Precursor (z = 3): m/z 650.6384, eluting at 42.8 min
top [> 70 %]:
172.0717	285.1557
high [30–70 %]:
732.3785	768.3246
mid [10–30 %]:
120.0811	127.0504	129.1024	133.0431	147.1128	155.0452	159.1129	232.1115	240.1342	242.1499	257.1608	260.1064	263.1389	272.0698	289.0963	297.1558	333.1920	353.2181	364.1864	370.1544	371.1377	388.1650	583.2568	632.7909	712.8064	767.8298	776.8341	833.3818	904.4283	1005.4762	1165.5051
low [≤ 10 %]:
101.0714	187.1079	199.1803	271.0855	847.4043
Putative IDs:
1. GNLLQC(+57.02)VC(+57.02)TGN(+0.98)GRGEWK (prob. 0.99)
Mods: carbamidomethylation on C6, carbamidomethylation on C8 and deamidation on N11
Formula: C80H128N26O27S2
Error: +2.6 ppm
Protein match: Fibronectin (Fn1, P11276)
Residues: 254-270
Precursor neutral mass: 1948.893 Da
Order not fixed by the main ion series: G1-N2, G12-E15
Annotated peaks: 147.11: y1, 333.19: y2, 732.38: y6, 847.40: y7, 904.43: y8, 1005.48: y9, 1165.51: y10, 583.26: y10^2+, 632.79: y11^2+, 712.81: y12^2+, 776.83: y13^2+, 833.38: y14^2+, 172.07: b2, 285.16: b3, 129.10: y1-H2O, 767.83: y13-H2O^2+, 768.32: y13-NH3^2+, 155.05: b2-NH3, 257.16: a3, 232.11: int C(+57.02)V-CO, 242.15: int LQ, 260.11: int C(+57.02)V, 289.10: int QC(+57.02), 388.17: int QC(+57.02)V, 101.07: Imm-Q, 133.04: Imm-C(cam)

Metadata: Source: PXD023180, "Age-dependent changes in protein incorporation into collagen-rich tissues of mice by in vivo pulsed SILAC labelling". Species: Mus musculus. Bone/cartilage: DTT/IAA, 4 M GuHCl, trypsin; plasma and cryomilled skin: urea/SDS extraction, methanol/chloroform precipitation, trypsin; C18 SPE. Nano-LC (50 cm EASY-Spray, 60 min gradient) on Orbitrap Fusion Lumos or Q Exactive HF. Experimental condition: treatment: pulsed SILAC heavy lysine diet. Protease for the digest: trypsin. The method of fragmentation was HCD.